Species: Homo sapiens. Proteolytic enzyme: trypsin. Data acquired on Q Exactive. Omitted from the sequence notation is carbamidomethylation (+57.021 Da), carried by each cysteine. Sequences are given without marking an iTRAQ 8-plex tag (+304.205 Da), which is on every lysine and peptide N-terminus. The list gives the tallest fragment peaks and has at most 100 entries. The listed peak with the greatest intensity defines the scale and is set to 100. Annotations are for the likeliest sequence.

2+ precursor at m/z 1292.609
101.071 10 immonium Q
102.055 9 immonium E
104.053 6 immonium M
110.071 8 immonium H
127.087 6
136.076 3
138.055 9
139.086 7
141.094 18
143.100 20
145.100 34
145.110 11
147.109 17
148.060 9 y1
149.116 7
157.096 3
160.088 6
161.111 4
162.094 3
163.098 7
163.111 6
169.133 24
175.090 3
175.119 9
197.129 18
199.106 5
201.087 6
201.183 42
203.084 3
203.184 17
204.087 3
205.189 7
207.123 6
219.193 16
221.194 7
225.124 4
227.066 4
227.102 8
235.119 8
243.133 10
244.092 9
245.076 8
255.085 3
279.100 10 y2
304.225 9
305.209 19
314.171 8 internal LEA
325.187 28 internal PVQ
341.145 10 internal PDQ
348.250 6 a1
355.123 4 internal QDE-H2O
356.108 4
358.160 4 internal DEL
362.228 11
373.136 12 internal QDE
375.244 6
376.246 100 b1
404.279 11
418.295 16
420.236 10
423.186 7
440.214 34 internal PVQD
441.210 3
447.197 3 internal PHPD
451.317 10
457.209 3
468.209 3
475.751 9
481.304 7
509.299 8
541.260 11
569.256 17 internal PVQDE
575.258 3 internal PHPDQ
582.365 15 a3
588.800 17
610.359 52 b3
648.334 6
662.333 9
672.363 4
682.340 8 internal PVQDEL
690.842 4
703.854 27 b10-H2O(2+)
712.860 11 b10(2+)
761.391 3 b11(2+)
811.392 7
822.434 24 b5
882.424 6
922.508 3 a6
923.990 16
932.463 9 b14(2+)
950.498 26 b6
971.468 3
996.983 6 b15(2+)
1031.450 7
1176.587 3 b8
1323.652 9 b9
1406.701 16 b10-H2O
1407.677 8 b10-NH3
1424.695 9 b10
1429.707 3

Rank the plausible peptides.
APHPDQPEFTPVQDELEAME
Certainty: near certain

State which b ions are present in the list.
b1, b3, b5, b6, b8, b9, b10, b11, b14 and b15.